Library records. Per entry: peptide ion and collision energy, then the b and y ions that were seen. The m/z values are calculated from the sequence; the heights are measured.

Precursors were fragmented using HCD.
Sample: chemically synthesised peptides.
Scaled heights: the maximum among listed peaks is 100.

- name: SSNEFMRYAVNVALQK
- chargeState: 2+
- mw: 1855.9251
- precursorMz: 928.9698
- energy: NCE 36
moz = 147.113 ab = 73.7 id = y1;
moz = 275.171 ab = 56.2 id = y2;
moz = 289.114 ab = 8.8 id = b3;
moz = 388.255 ab = 54.4 id = y3;
moz = 418.157 ab = 12.3 id = b4;
moz = 459.293 ab = 47.4 id = y4;
moz = 543.737 ab = 33.3 id = b9²⁺;
moz = 565.225 ab = 12.3 id = b5;
moz = 593.271 ab = 10.5 id = b10²⁺;
moz = 650.293 ab = 47.4 id = b11²⁺;
moz = 672.404 ab = 12.3 id = y6;
moz = 699.827 ab = 29.8 id = b12²⁺;
moz = 735.346 ab = 35.1 id = b13²⁺;
moz = 852.367 ab = 50.9 id = b7;
moz = 1015.430 ab = 14.0 id = b8;
moz = 1086.467 ab = 79.0 id = b9;
moz = 1185.536 ab = 59.7 id = b10;
moz = 1299.579 ab = 100.0 id = b11;
moz = 1398.647 ab = 15.8 id = b12;
moz = 1469.684 ab = 43.8 id = b13;
moz = 1582.768 ab = 17.5 id = b14

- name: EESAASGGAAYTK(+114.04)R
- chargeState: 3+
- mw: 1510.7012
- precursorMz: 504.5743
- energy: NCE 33
moz = 175.119 ab = 12.0 id = y1;
moz = 259.092 ab = 8.0 id = b2;
moz = 259.656 ab = 3.0 id = y3²⁺;
moz = 341.188 ab = 10.0 id = y4²⁺;
moz = 346.124 ab = 2.0 id = b3;
moz = 376.706 ab = 4.0 id = y5²⁺;
moz = 412.225 ab = 4.0 id = y6²⁺;
moz = 417.257 ab = 19.0 id = y2;
moz = 440.735 ab = 3.0 id = y7²⁺;
moz = 469.246 ab = 5.0 id = y8²⁺;
moz = 488.199 ab = 2.0 id = b5;
moz = 512.762 ab = 10.0 id = y9²⁺;
moz = 518.305 ab = 82.0 id = y3;
moz = 548.281 ab = 5.0 id = y10²⁺;
moz = 627.315 ab = 3.0 id = y12²⁺;
moz = 681.368 ab = 100.0 id = y4;
moz = 689.274 ab = 9.0 id = b8;
moz = 752.405 ab = 60.0 id = y5;
moz = 760.311 ab = 5.0 id = b9;
moz = 823.442 ab = 12.0 id = y6;
moz = 831.348 ab = 1.0 id = b10;
moz = 880.464 ab = 12.0 id = y7;
moz = 937.485 ab = 18.0 id = y8;
moz = 1024.517 ab = 11.0 id = y9;
moz = 1095.554 ab = 2.0 id = y10

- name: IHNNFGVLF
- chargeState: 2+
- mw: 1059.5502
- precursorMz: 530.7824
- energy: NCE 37
moz = 166.086 ab = 100.0 id = y1;
moz = 251.150 ab = 42.0 id = b2;
moz = 279.170 ab = 50.0 id = y2;
moz = 313.656 ab = 3.0 id = b5²⁺;
moz = 342.167 ab = 5.0 id = b6²⁺;
moz = 365.193 ab = 20.0 id = b3;
moz = 479.236 ab = 24.0 id = b4;
moz = 626.305 ab = 20.0 id = b5;
moz = 683.326 ab = 91.0 id = b6;
moz = 782.394 ab = 68.0 id = b7;
moz = 895.478 ab = 4.0 id = b8

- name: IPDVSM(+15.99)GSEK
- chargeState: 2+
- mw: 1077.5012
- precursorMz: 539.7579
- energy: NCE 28
moz = 147.113 ab = 1.0 id = y1;
moz = 211.144 ab = 3.0 id = b2;
moz = 326.171 ab = 1.0 id = b3;
moz = 483.216 ab = 100.0 id = y9²⁺;
moz = 654.276 ab = 6.0 id = y6;
moz = 753.345 ab = 5.0 id = y7;
moz = 868.372 ab = 13.0 id = y8;
moz = 965.424 ab = 15.0 id = y9

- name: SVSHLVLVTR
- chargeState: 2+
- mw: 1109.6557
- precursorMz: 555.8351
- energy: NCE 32
moz = 175.119 ab = 17.0 id = y1;
moz = 187.108 ab = 15.0 id = b2;
moz = 274.140 ab = 4.0 id = b3;
moz = 276.167 ab = 8.0 id = y2;
moz = 375.235 ab = 11.0 id = y3;
moz = 411.199 ab = 21.0 id = b4;
moz = 419.269 ab = 45.0 id = y7²⁺;
moz = 462.785 ab = 59.0 id = y8²⁺;
moz = 488.319 ab = 33.0 id = y4;
moz = 512.319 ab = 8.0 id = y9²⁺;
moz = 524.283 ab = 21.0 id = b5;
moz = 587.388 ab = 88.0 id = y5;
moz = 623.351 ab = 8.0 id = b6;
moz = 700.472 ab = 100.0 id = y6;
moz = 736.435 ab = 4.0 id = b7;
moz = 837.531 ab = 21.0 id = y7;
moz = 924.562 ab = 49.0 id = y8

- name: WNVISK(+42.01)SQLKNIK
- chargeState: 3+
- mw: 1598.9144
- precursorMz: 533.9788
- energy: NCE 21
moz = 301.130 ab = 25.0 id = b2;
moz = 374.240 ab = 2.0 id = y3;
moz = 400.198 ab = 13.0 id = b3;
moz = 415.758 ab = 3.0 id = y7²⁺;
moz = 500.811 ab = 5.0 id = y8²⁺;
moz = 513.282 ab = 3.0 id = b4;
moz = 544.327 ab = 41.0 id = y9²⁺;
moz = 600.869 ab = 80.0 id = y10²⁺;
moz = 650.403 ab = 100.0 id = y11²⁺;
moz = 707.425 ab = 51.0 id = y12²⁺;
moz = 727.412 ab = 5.0 id = b12²⁺;
moz = 830.509 ab = 2.0 id = y7

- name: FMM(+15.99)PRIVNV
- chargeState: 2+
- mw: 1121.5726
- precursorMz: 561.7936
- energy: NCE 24
moz = 118.086 ab = 6.0 id = y1;
moz = 232.129 ab = 35.0 id = y2;
moz = 279.116 ab = 27.0 id = b2;
moz = 331.198 ab = 5.0 id = y3;
moz = 396.698 ab = 3.0 id = b6²⁺;
moz = 422.739 ab = 18.0 id = y7²⁺;
moz = 426.152 ab = 31.0 id = b3;
moz = 446.233 ab = 9.0 id = b7²⁺;
moz = 488.259 ab = 20.0 id = y8²⁺;
moz = 503.254 ab = 33.0 id = b8²⁺;
moz = 600.383 ab = 1.0 id = y5;
moz = 679.305 ab = 2.0 id = b5;
moz = 697.436 ab = 100.0 id = y6;
moz = 792.390 ab = 11.0 id = b6;
moz = 844.471 ab = 75.0 id = y7;
moz = 891.458 ab = 55.0 id = b7;
moz = 975.511 ab = 9.0 id = y8;
moz = 1005.501 ab = 18.0 id = b8

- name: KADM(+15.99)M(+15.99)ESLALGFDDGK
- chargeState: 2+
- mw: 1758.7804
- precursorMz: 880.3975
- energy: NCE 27
moz = 147.113 ab = 16.7 id = y1;
moz = 200.139 ab = 8.3 id = b2;
moz = 204.134 ab = 75.0 id = y2;
moz = 315.166 ab = 33.3 id = b3;
moz = 319.161 ab = 58.3 id = y3;
moz = 434.188 ab = 50.0 id = y4;
moz = 581.257 ab = 16.7 id = y5;
moz = 638.278 ab = 100.0 id = y6;
moz = 738.280 ab = 16.7 id = b6;
moz = 751.362 ab = 58.3 id = y7;
moz = 822.399 ab = 41.7 id = y8;
moz = 935.483 ab = 8.3 id = y9;
moz = 938.396 ab = 16.7 id = b8;
moz = 1009.433 ab = 33.3 id = b9;
moz = 1022.515 ab = 25.0 id = y10;
moz = 1122.517 ab = 50.0 id = b10;
moz = 1151.558 ab = 8.3 id = y11;
moz = 1179.538 ab = 16.7 id = b11;
moz = 1326.607 ab = 16.7 id = b12;
moz = 1441.634 ab = 16.7 id = b13;
moz = 1445.629 ab = 16.7 id = y13;
moz = 1556.661 ab = 25.0 id = b14;
moz = 1631.693 ab = 8.3 id = y15

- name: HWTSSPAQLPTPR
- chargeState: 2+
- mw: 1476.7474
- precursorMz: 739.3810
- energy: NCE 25
moz = 324.146 ab = 96.0 id = b2;
moz = 425.193 ab = 12.0 id = b3;
moz = 440.256 ab = 1.0 id = y8²⁺;
moz = 470.272 ab = 13.0 id = y4;
moz = 512.225 ab = 5.0 id = b4;
moz = 583.356 ab = 7.0 id = y5;
moz = 599.257 ab = 13.0 id = b5;
moz = 670.852 ab = 23.0 id = y12²⁺;
moz = 711.415 ab = 1.0 id = y6;
moz = 782.452 ab = 2.0 id = y7;
moz = 879.505 ab = 32.0 id = y8;
moz = 895.406 ab = 3.0 id = b8;
moz = 966.537 ab = 12.0 id = y9;
moz = 1008.490 ab = 8.0 id = b9;
moz = 1053.569 ab = 26.0 id = y10;
moz = 1154.616 ab = 100.0 id = y11;
moz = 1340.696 ab = 15.0 id = y12

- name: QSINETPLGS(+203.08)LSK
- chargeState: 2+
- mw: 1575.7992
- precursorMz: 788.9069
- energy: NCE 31
moz = 147.113 ab = 20.0 id = y1;
moz = 216.098 ab = 100.0 id = b2;
moz = 234.145 ab = 81.0 id = y2;
moz = 329.182 ab = 64.0 id = b3;
moz = 347.229 ab = 20.0 id = y3;
moz = 673.315 ab = 19.0 id = b6;
moz = 904.499 ab = 24.0 id = y7

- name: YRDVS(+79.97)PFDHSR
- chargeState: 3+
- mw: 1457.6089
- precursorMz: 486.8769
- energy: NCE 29
moz = 175.119 ab = 9.0 id = y1;
moz = 200.109 ab = 30.0 id = y3²⁺;
moz = 257.622 ab = 18.0 id = y4²⁺;
moz = 262.151 ab = 23.0 id = y2;
moz = 320.172 ab = 4.0 id = b2;
moz = 331.156 ab = 3.0 id = y5²⁺;
moz = 379.683 ab = 48.0 id = y6²⁺;
moz = 399.210 ab = 68.0 id = y3;
moz = 435.199 ab = 18.0 id = b3;
moz = 514.237 ab = 100.0 id = y4;
moz = 534.267 ab = 8.0 id = b4;
moz = 661.305 ab = 50.0 id = y5;
moz = 758.358 ab = 6.0 id = y6;
moz = 945.387 ab = 1.0 id = b7;
moz = 1060.414 ab = 1.0 id = b8